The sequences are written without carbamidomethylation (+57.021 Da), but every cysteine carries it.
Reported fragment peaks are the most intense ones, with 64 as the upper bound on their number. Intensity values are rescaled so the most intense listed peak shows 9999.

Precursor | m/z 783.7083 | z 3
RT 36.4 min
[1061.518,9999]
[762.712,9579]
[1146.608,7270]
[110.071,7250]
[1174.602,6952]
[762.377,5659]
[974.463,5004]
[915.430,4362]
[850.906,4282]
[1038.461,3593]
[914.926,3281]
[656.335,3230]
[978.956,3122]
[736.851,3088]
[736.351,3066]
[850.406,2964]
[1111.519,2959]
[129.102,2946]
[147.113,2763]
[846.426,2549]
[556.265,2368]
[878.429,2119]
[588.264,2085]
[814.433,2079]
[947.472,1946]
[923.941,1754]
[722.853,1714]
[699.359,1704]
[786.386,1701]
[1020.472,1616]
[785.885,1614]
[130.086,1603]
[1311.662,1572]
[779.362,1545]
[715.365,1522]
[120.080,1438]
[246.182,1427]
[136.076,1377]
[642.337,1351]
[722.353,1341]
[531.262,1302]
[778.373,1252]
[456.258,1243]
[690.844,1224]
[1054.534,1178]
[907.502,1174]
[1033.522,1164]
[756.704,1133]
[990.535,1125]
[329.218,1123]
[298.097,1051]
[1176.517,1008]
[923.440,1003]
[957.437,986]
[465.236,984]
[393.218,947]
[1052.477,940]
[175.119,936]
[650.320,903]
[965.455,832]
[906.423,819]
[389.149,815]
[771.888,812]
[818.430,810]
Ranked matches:
#1 ALRDWGFTNIHCVEEQM(ox)VK - 0.99
Modifications: oxidation on M17
Elemental formula: C102H157N29O31S2
Precursor error: -0.5 ppm
Bond coverage: 15 of 18
Observed mass: 2348.103 Da
Residues whose order the peaks leave open: A1-D4
Ions assigned: 1061.52 (b9), 762.71 (parent-CH4SO^3 13C), 1146.61 (a10), 110.07 (H immonium), 1174.60 (b10), 762.38 (parent-CH4SO^3), 974.46 (y8-CH4SO), 915.43 (b15^2 13C), 850.91 (b14^2 13C), 1038.46 (y8), 914.93 (b15^2), 656.34 (b11^2), 978.96 (b16^2), 736.85 (b12^2 13C), 736.35 (b12^2), 850.41 (b14^2), 1111.52 (y9-CH4SO), 129.10 (y1-H2O), 147.11 (y1), 846.43 (b7), 556.27 (y9-CH4SO^2), 878.43 (y7), 588.26 (y9^2), 814.43 (y7-CH4SO), 947.47 (b8), 699.36 (b6), 786.39 (b13^2 13C), 785.89 (b13^2), 130.09 (y1-NH3), 1311.66 (b11), 779.36 (y6), 715.37 (y6-CH4SO), 120.08 (F immonium), 246.18 (y2), 642.34 (b5), 531.26 (b9^2), 456.26 (b4), 1033.52 (a9), 329.22 (y3-CH4SO), 298.10 (internal HC), 465.24 (b8-H2O^2), 393.22 (y3), 1052.48 (b17^2), 650.32 (y5), 389.15 (internal CVE), 818.43 (a7)

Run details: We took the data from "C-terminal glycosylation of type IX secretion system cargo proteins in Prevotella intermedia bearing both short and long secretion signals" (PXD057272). The sample material stems from Prevotella intermedia ATCC 25611 = DSM 20706. Sample conditions: strain: ATCC 25611; medium: brain-heart infusion and tryptic soy broth with hemin, vitamin K and cysteine; time: 24 h growth. The protein sample was treated with trypsin for digestion. Instrument for these spectra: Orbitrap Fusion Lumos.